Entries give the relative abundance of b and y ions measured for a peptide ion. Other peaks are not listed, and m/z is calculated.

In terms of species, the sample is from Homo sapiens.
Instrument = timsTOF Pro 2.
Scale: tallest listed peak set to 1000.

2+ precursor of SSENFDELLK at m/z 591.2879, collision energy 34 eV
[260.197]=658 (y2)
[373.281]=349 (y3)
[418.157]=205 (b4)
[502.324]=678 (y4)
[617.350]=1000 (y5)
[680.252]=164 (b6)
[764.419]=370 (y6)
[809.295]=473 (b7)
[878.462]=521 (y7)
[922.379]=267 (b8)
[1007.504]=562 (y8)
[1035.463]=384 (b9)
[1094.536]=932 (y9)

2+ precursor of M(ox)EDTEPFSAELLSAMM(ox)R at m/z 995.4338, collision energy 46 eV
[277.085]=1000 (b2)
[392.112]=692 (b3)
[453.195]=402 (y3)
[493.160]=385 (b4)
[524.232]=427 (y4)
[611.264]=641 (y5)
[622.203]=624 (b5)
[719.255]=94 (b6)
[724.348]=427 (y6)
[837.432]=470 (y7)
[866.324]=385 (b7)
[953.356]=410 (b8)
[966.475]=487 (y8)
[1024.393]=436 (b9)
[1037.512]=598 (y9)
[1124.544]=547 (y10)
[1266.519]=197 (b11)
[1368.665]=427 (y12)
[1379.604]=487 (b12)

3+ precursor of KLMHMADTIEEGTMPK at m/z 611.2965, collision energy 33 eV
[356.685]=400 (b6²⁺)
[375.206]=257 (y3)
[396.184]=200 (y7²⁺)
[414.199]=304 (b7²⁺)
[452.726]=426 (y8²⁺)
[464.723]=452 (b8²⁺)
[503.250]=300 (y9²⁺)
[510.286]=665 (b4)
[521.265]=165 (b9²⁺)
[533.275]=291 (y5)
[585.786]=417 (b10²⁺)
[596.282]=304 (y11²⁺)
[641.326]=335 (b5)
[650.307]=504 (b11²⁺)
[662.318]=365 (y6)
[678.818]=196 (b12²⁺)
[712.363]=344 (b6)
[730.331]=274 (y13²⁺)
[791.360]=1000 (y7)
[827.390]=100 (b7)
[852.394]=400 (y15²⁺)
[904.444]=248 (y8)
[928.438]=413 (b8)
[1005.492]=291 (y9)
[1041.522]=478 (b9)
[1120.519]=191 (y10)
[1191.556]=252 (y11)
[1356.629]=244 (b12)

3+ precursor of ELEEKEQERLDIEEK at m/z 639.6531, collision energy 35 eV
[372.177]=279 (b3)
[405.198]=483 (y3)
[518.282]=524 (y4)
[580.301]=1000 (y9²⁺)
[644.823]=558 (y10²⁺)
[700.339]=571 (b11²⁺)
[708.870]=564 (y11²⁺)
[746.393]=408 (y6)
[773.391]=660 (y12²⁺)
[821.402]=585 (b13²⁺)
[837.913]=939 (y13²⁺)
[886.415]=578 (b7)
[1031.537]=177 (y8)
[1159.595]=170 (y9)

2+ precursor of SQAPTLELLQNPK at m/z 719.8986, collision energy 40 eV
[216.098]=614 (b2)
[287.135]=398 (b3)
[358.208]=663 (y3)
[384.188]=446 (b4)
[486.267]=361 (y4)
[598.320]=355 (b6)
[599.351]=663 (y5)
[712.435]=668 (y6)
[727.362]=452 (b7)
[841.478]=1000 (y7)
[954.562]=488 (y8)
[1055.609]=295 (y9)
[1152.662]=729 (y10)
[1223.699]=66 (y11)

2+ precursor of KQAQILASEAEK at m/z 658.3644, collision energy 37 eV
[257.161]=776 (b2)
[347.193]=477 (y3)
[456.257]=1000 (b4)
[476.235]=785 (y4)
[569.341]=318 (b5)
[634.304]=477 (y6)
[747.388]=738 (y7)
[753.462]=626 (b7)
[840.494]=411 (b8)
[860.472]=271 (y8)
[988.531]=448 (y9)
[1040.573]=336 (b10)
[1059.568]=691 (y10)
[1169.616]=486 (b11)
[1187.627]=580 (y11)

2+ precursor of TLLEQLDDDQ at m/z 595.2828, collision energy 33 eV
[262.103]=352 (y2)
[328.223]=647 (b3)
[457.266]=95 (b4)
[492.157]=1000 (y4)
[585.324]=667 (b5)
[605.241]=562 (y5)
[733.300]=476 (y6)
[862.342]=619 (y7)
[928.462]=467 (b8)
[1043.489]=409 (b9)

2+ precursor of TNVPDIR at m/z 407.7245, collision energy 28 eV
[288.203]=377 (y2)
[315.166]=490 (b3)
[403.230]=660 (y3)
[500.283]=1000 (y4)
[599.351]=453 (y5)
[713.394]=490 (y6)

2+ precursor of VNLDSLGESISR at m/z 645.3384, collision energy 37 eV
[262.151]=222 (y2)
[442.230]=263 (b4)
[462.267]=1000 (y4)
[529.262]=509 (b5)
[591.310]=192 (y5)
[642.346]=281 (b6)
[648.331]=407 (y6)
[761.415]=401 (y7)
[848.447]=317 (y8)
[963.474]=833 (y9)
[1076.558]=323 (y10)
[1190.601]=401 (y11)

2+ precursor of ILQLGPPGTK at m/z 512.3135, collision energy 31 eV
[355.234]=671 (b3)
[402.235]=823 (y4)
[556.309]=722 (y6)
[669.393]=1000 (y7)
[797.452]=975 (y8)
[910.536]=696 (y9)

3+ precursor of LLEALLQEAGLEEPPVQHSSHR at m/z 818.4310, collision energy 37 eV
[356.218]=385 (b3)
[399.210]=324 (y3)
[474.244]=784 (y8²⁺)
[486.242]=426 (y4)
[522.770]=1000 (y9²⁺)
[540.339]=534 (b5)
[736.866]=635 (y13²⁺)
[751.359]=338 (y6)
[772.384]=487 (y14²⁺)
[781.482]=230 (b7)
[900.935]=446 (y16²⁺)
[910.524]=243 (b8)
[947.481]=318 (y8)
[957.477]=541 (y17²⁺)
[1014.019]=318 (y18²⁺)
[1044.533]=284 (y9)
[1049.537]=419 (y19²⁺)
[1173.576]=196 (y10)
[1280.710]=554 (b12)

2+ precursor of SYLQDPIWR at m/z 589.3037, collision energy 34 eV
[251.103]=324 (b2)
[364.187]=439 (b3)
[474.282]=220 (y3)
[492.245]=247 (b4)
[571.335]=1000 (y4)
[607.272]=341 (b5)
[686.362]=412 (y5)
[814.421]=478 (y6)
[927.505]=198 (y7)

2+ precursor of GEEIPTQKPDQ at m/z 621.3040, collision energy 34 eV
[316.114]=805 (b3)
[487.251]=609 (y4)
[813.410]=1000 (y7)
[926.494]=264 (y8)
[980.505]=598 (b9)

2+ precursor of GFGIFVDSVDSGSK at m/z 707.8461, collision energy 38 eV
[262.119]=512 (b3)
[493.225]=262 (y5)
[794.353]=464 (y8)
[893.421]=310 (y9)
[922.467]=1000 (b9)
[1040.490]=417 (y10)
[1210.595]=339 (y12)